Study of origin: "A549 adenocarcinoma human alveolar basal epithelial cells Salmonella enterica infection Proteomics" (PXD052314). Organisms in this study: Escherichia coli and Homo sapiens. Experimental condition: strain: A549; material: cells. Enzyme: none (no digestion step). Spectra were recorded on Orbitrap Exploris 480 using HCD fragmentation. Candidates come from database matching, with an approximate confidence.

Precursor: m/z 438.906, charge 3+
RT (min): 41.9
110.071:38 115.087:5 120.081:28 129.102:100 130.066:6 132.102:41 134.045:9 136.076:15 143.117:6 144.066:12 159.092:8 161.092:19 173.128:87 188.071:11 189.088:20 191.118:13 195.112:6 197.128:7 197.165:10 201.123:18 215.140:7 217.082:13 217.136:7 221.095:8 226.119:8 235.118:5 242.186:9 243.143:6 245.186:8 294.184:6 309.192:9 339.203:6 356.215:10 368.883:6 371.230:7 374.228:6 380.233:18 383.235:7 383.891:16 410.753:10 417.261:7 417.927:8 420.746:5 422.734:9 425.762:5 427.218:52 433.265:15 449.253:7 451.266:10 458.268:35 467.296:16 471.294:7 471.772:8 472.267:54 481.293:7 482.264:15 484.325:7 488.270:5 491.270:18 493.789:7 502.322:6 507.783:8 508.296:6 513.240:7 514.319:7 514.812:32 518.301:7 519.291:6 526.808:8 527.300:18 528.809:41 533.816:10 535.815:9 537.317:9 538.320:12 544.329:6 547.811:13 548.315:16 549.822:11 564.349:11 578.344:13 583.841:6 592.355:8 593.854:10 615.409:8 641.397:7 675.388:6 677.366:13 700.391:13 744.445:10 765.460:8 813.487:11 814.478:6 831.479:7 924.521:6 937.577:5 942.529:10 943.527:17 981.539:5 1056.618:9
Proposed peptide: DTLHRVKMIMA
Certainty: 80%
Lower-ranked matches: none of these (confidence 20%)
Explained peaks: 110.071 Imm-H | 189.088 a2 | 217.082 b2 | 221.095 y2 | 482.264 b8-H2O 2+ | 491.270 b8 2+ | 547.811 b9 2+ | 548.315 b9 2+ isotope | 549.822 y9 2+ | 981.539 b8